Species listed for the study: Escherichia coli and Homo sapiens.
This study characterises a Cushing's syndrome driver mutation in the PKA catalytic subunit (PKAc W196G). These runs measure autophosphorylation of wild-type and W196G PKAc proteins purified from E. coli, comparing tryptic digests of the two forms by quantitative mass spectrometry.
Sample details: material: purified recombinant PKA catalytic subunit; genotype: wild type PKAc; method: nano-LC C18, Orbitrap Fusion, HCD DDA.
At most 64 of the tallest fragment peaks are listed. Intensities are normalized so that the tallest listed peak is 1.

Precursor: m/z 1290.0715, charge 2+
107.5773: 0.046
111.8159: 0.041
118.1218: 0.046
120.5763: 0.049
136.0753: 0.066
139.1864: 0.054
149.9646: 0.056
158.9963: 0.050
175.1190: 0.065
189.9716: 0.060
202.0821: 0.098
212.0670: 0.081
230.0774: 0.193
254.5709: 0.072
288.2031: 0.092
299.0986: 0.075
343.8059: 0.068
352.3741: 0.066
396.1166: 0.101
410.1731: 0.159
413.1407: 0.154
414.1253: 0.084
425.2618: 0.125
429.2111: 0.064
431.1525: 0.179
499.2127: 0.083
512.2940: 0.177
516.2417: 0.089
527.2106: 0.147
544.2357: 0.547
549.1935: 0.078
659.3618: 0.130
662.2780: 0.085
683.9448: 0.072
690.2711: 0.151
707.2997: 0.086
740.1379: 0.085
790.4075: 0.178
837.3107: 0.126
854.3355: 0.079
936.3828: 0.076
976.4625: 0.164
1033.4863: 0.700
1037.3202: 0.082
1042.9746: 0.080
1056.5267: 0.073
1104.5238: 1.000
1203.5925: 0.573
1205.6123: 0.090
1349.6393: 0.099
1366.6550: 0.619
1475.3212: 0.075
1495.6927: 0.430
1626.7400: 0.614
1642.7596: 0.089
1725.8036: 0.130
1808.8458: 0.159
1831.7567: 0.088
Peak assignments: 1104.5238 (y10+), 1033.4863 (y9+), 1366.6550 (y12+), 1626.7400 (y14+), 1203.5925 (y11+), 544.2357 (b5+), 1495.6927 (y13+), 230.0774 (b2+), 431.1525 (b4+), 790.4075 (y6+), 512.2940 (y4+), 976.4625 (y8+), 1808.8458 (y16-CH4SO+), 410.1731 (YM(ox)V internal), 413.1407 (b4-H2O+), 690.2711 (b6-NH3+), 527.2106 (b5-NH3+), 1725.8036 (y15+), 659.3618 (y5+), 837.3107 (b7-NH3+), 425.2618 (y3+), 1349.6393 (y12-NH3+), 202.0821 (a2+), 288.2031 (y2+), 516.2417 (a5+), 707.2997 (b6+), 414.1253 (b4-NH3+), 212.0670 (b2-H2O+), 854.3355 (b7+), 936.3828 (b8-NH3+), 299.0986 (b3-H2O+), 136.0753 (imm(Y)), 175.1190 (y1+), 429.2111 (NSNL internal)
Shortlist:
  DNSNLYM(ox)VMEYVAGGEMFSHLR (0.99)
Elemental formula: C111H167N29O36S3 | Calculated monoisotopic mass: 2578.1291 Da | Precursor mass error: -0.2 ppm | Bond coverage: 18 of 21 | Observed mass: 2578.128 Da | Order not fixed by the main ion series: D1-N2, S3-N4, G15-E16